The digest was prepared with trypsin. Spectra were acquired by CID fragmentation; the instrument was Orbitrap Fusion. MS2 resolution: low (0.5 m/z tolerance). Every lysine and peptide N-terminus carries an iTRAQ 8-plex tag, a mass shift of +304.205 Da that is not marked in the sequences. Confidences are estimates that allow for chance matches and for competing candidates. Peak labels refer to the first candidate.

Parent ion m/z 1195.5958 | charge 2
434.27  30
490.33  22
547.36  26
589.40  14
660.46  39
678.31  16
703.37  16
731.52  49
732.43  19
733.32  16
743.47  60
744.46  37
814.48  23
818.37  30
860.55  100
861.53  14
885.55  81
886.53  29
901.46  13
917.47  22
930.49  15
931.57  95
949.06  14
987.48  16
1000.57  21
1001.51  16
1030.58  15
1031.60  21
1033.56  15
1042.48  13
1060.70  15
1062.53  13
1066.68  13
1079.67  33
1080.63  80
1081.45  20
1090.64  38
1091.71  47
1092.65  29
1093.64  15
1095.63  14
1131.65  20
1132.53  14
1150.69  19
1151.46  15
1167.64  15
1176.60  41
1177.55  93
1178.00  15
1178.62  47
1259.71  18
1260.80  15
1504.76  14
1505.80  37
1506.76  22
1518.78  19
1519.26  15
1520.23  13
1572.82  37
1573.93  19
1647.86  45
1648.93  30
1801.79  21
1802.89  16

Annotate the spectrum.
  885.55 y9
  743.47 y7
  1647.86 b14
  1572.82 y15
  744.46 y7 M+1
  1505.80 b12
  818.37 b6
  1648.93 b14 M+1
  886.53 y9 M+1
  814.48 y8
  917.47 b7
  490.33 y4 or b2
  1506.76 b12 M+1
  1000.57 y10
  1801.79 y18 or b16
  1031.60 b8
  1131.65 y11
  1573.93 y15 M+1
  1259.71 b10
  703.37 b5
  1001.51 y10 M+1
  1260.80 b10 M+1
  1132.53 y11 M+1
  589.40 y5 or b3
  901.46 y18(2+)

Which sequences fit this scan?
GQVGGDVNVEMDAAPGVDLSR
How sure: 0.99

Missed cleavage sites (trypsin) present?
There are none.

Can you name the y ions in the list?
y7, y8, y9, y10, y11, y15 and y18.

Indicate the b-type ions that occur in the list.
b5, b6, b7, b8, b10, b12 and b14.

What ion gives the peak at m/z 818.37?
The peak at m/z 818.37 is the ion b6, which here means the first 6 residues (GQVGGD), charge 1+.